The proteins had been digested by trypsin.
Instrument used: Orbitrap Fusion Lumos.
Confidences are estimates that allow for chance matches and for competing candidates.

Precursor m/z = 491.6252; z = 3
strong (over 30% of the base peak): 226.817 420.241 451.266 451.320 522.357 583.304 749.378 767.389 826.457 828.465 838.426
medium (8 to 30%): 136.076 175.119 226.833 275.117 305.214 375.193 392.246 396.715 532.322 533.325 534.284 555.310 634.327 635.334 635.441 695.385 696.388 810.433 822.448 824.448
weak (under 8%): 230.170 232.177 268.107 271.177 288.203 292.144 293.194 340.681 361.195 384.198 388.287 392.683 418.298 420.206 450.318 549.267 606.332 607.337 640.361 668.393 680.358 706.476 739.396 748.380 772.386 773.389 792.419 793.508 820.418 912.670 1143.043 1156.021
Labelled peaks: 136.076 is imm Y; 305.214 is intact tag; 392.246 is a1+; 420.241 is b1+; 451.320 is y1+; 522.357 is y2+; 555.310 is a2+; 583.304 is b2+; 635.441 is y3+; 680.358 is b3+; 706.476 is y4+; 739.396 is a4+; 749.378 is b4-H2O+; 767.389 is b4+; 793.508 is y5+; 810.433 is a5+; 820.418 is b5-H2O+; 838.426 is b5+
Possible sequences:
1. (tmtpro)-DYPSALAK(tmtpro) (firm, 99%)
Mods: a TMTpro tag on the N-terminus and a TMTpro tag on K8
Theoretical neutral mass: 1471.8532 Da
Intensity explained: 55%
Backbone bonds with an ion: 7 of 7
Residues whose order the peaks leave open: none